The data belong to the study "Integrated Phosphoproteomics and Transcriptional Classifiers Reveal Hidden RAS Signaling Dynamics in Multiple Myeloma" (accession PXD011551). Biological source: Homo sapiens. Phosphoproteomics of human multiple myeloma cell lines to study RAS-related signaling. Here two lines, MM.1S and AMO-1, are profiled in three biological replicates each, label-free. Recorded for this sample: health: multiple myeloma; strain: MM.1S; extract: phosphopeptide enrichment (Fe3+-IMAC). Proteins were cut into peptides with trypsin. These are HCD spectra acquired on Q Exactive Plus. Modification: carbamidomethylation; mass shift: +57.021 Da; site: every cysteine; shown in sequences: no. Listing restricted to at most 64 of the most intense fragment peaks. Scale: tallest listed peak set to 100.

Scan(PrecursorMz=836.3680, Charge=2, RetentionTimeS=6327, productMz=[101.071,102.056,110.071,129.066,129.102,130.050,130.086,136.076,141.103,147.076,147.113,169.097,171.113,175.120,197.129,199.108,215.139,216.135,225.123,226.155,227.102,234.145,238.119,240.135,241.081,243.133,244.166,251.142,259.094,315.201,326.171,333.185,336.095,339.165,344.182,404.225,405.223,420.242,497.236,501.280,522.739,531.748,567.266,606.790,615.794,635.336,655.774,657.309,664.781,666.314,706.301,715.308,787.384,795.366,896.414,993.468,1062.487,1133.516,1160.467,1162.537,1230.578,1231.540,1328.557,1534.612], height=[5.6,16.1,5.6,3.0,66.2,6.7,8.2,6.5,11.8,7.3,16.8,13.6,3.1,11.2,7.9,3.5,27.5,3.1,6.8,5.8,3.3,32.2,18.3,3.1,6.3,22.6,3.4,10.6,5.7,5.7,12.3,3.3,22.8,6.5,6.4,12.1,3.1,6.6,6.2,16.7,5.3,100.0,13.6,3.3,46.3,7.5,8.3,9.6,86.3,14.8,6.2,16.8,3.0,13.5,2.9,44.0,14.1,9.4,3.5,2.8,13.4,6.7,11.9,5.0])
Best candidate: ELTPAS(ph)PTCTNSVSK
Assignment confidence: 0.99
Runners-up: none in contention
Mass error: -0.5 ppm
Explained intensity: 79%
Order not shown by the fragments: E1-L2, P4-A5, T10-N11, S12-V13
Peak identities:
m/z 531.75: y10-H3PO4 2+
m/z 664.78: y12 2+
m/z 129.10: y1-H2O
m/z 615.79: y12-H3PO4 2+
m/z 993.47: y9
m/z 234.15: y2
m/z 215.14: a2
m/z 336.10: int(PAS(ph))
m/z 243.13: b2
m/z 715.31: y13 2+
m/z 147.11: y1
m/z 102.06: a1
m/z 666.31: y13-H3PO4 2+
m/z 1062.49: y10-H3PO4
m/z 567.27: y11-H3PO4 2+
m/z 169.10: int(PA)
m/z 795.37: y7
m/z 1230.58: y12-H3PO4
m/z 326.17: b3-H2O
m/z 1328.56: y12
m/z 141.10: int(PA-CO)
m/z 1133.52: y11-H3PO4
m/z 655.77: y12-H2O 2+
m/z 130.09: y1-NH3
m/z 635.34: y6
m/z 225.12: b2-H2O
m/z 420.24: y4
m/z 344.18: b3
m/z 497.24: y9 2+
m/z 706.30: y13-H2O 2+
m/z 315.20: y3-H2O
m/z 1160.47: y10
m/z 199.11: int(TP)
m/z 171.11: int(TP-CO)
m/z 216.14: y2-H2O
m/z 787.38: p-H3PO4 2+
m/z 896.41: y8